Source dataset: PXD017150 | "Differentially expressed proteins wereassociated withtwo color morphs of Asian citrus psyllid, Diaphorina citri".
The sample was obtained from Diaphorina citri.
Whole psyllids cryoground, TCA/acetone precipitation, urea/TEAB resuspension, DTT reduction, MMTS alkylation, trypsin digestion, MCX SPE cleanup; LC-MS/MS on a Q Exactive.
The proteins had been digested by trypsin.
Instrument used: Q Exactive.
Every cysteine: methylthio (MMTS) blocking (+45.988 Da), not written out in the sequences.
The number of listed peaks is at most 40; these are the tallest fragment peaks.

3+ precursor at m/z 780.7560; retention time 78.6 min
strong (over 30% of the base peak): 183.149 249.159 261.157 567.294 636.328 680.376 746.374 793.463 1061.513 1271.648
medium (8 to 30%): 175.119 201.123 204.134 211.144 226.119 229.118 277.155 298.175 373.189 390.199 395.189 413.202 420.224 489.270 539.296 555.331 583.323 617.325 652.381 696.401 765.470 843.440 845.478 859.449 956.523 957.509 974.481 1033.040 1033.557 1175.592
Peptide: LYPPPQFIIPLSDIEQVEGGK
Assignment confidence: firm
PTMs: none
Precursor error: +2.1 ppm
Intensity explained: 76%
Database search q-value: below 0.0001
Protein: LOW QUALITY PROTEIN: titin (LOC103524768, A0A3Q0IN52)
Taxon: Diaphorina citri
Annotation: y2 (204.13), y3 (261.16), y4 (390.20), y5 (489.27), y6 (617.33), y7 (746.37), y8 (859.45), y9 (974.48), y10 (1061.51), y12 (1271.65), y12 2+ (636.33), b2 (277.16), b7 (843.44), b8 (956.52), a2 (249.16), int. IP-CO (183.15), int. LS (201.12), int. IP (211.14), int. PQ (226.12), int. DI (229.12), int. PLS (298.18), int. PQF (373.19), int. PLSD (413.20), int. PPPQ (420.22), int. PPPQF (567.29), int. PPQFI (583.32), int. PPPQFI (680.38)